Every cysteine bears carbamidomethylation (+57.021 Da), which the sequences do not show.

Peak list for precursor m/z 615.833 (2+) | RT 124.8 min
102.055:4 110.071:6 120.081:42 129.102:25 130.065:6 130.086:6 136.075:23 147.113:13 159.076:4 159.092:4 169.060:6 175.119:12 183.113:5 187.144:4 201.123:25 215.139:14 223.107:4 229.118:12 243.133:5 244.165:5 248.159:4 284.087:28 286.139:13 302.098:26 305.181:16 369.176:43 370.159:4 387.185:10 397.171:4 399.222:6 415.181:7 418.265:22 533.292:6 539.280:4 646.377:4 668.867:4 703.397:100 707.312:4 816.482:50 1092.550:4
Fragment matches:
703.397: y7
816.482: y8
284.087: b3-H2O
302.098: b3
129.102: y1-H2O
201.123: int. DI-CO
418.265: y4
305.181: y3
286.139: int. GDI
147.113: y1
229.118: int. DI
387.185: a4
415.181: b4
533.292: y5
169.060: b2-H2O
399.222: int. GDIL
130.086: y1-NH3
248.159: y2
397.171: b4-H2O
646.377: y6
159.076: a2
102.055: a1
Proposed sequence: EGDILGLDLGTK, probability 98%
Molecular formula: C53H91N13O20
Calculated monoisotopic mass: 1229.6503 Da
Cleavages seen: 9 of 11
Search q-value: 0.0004
Measured neutral mass: 1229.651 Da
Residues the ladder does not order: E1-D3

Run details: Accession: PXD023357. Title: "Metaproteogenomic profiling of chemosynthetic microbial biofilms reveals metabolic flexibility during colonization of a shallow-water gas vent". Experimental condition: organism: microbial mat metagenome (Epsilon- and Gammaproteobacteria); material: filamentous microbial biofilm; setting: shallow-water marine gas vent, about 3 m depth; extract: total protein, Laemmli buffer and urea, in-gel trypsin digest; method: label-free nanoLC-MS/MS, C18, Q Exactive HF, data-dependent acquisition. Digestion: trypsin.